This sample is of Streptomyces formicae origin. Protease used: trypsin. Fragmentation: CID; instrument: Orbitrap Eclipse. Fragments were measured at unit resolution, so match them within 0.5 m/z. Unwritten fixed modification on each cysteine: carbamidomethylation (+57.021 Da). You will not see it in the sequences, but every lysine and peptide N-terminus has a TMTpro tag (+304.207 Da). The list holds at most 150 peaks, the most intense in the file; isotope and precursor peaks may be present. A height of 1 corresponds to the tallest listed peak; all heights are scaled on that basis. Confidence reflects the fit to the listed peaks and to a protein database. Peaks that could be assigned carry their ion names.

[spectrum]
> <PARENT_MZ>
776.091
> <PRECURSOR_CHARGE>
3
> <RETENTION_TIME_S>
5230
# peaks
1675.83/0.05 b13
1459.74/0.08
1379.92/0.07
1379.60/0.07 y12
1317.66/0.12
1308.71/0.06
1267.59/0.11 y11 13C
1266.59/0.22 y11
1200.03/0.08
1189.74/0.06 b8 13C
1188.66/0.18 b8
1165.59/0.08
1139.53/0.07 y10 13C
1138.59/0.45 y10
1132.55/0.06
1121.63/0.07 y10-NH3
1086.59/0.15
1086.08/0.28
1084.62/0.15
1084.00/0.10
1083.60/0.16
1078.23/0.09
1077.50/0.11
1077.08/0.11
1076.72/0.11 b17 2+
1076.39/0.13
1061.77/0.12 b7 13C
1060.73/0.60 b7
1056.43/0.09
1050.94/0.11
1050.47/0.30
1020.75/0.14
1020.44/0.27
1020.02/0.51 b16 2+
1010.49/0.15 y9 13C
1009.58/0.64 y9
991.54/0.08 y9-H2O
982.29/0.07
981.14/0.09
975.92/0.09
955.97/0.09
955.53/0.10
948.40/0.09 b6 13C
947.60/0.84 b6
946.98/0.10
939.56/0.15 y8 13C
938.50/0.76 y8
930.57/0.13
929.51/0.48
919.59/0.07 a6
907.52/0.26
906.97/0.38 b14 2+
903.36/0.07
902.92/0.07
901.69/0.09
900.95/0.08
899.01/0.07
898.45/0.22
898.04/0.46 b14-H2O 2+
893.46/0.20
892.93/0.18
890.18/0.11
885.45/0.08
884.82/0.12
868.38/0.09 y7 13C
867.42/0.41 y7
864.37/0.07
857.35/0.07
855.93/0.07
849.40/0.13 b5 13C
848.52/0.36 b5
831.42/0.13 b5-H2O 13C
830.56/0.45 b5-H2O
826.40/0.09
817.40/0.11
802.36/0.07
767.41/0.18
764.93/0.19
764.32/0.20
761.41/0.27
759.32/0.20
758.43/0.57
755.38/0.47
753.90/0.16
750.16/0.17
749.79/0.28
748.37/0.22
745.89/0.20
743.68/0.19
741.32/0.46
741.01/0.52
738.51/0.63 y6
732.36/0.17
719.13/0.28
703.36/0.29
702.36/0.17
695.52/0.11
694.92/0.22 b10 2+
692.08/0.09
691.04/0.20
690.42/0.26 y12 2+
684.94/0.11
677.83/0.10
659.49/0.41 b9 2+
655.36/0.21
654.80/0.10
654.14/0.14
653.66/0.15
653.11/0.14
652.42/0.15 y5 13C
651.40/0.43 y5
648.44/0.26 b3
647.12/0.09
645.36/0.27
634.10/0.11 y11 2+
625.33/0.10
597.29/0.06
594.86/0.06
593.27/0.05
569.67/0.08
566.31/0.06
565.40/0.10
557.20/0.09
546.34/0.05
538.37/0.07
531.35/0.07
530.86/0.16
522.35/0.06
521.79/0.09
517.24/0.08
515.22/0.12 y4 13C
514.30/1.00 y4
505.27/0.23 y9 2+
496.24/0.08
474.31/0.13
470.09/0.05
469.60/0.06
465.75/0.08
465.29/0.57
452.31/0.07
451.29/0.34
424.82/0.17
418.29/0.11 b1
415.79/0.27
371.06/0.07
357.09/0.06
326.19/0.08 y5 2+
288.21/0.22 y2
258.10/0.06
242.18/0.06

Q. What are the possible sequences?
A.
1) ITELSVLQEAAESHPELR | high

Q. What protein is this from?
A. Aminopeptidase N (KY5_2765, A0A291Q8I6), residues 472 to 489.

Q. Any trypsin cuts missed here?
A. Zero.

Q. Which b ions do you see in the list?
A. b1, b3, b5, b6, b7, b8, b9, b10, b13, b14, b16 and b17.

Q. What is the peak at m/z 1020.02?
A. m/z 1020.02 is b16 2+: the first 16 residues (ITELSVLQEAAESHPE), charge 2+.